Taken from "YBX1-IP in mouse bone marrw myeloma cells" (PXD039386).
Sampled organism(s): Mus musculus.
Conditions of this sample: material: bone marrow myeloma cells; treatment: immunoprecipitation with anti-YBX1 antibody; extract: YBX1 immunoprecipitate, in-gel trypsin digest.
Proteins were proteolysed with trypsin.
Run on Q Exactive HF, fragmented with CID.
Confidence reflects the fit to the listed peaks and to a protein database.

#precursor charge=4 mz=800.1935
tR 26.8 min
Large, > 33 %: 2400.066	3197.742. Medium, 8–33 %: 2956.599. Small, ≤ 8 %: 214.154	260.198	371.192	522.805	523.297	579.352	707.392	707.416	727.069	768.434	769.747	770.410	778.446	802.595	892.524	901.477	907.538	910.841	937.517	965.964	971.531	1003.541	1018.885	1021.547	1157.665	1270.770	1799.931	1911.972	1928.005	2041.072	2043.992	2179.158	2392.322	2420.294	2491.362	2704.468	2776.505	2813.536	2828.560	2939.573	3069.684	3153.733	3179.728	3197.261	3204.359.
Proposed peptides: {"[+57.0215]-ALEVIRPAHILQEKEEQHQLAVNAYLK": 0.75, "ALE[+57.0215]VIRPAHILQEKEEQHQLAVNAYLK": 0.10}
Too few site-determining ions to place the modification firmly.
Peak assignments for the leading candidate:
- 260.198: y2
- 707.416: y6
- 778.446: y7
- 707.392: y12²⁺
- 1799.931: y15
- 1928.005: y16
- 2041.072: y17
- 2956.599: y25
- 3069.684: y26
- 371.192: b3
- 907.538: b8
- 522.805: b9²⁺
- 1157.665: b10
- 579.352: b10²⁺
- 1270.770: b11
- 1021.547: b17²⁺
- 2179.158: b18
- 727.069: b18³⁺
- 769.747: b19³⁺
- 2420.294: b20
- 2491.362: b21
- 2704.468: b23
- 2939.573: y25-NH3
- 214.154: a2
- 2392.322: a20
- 3197.742: parent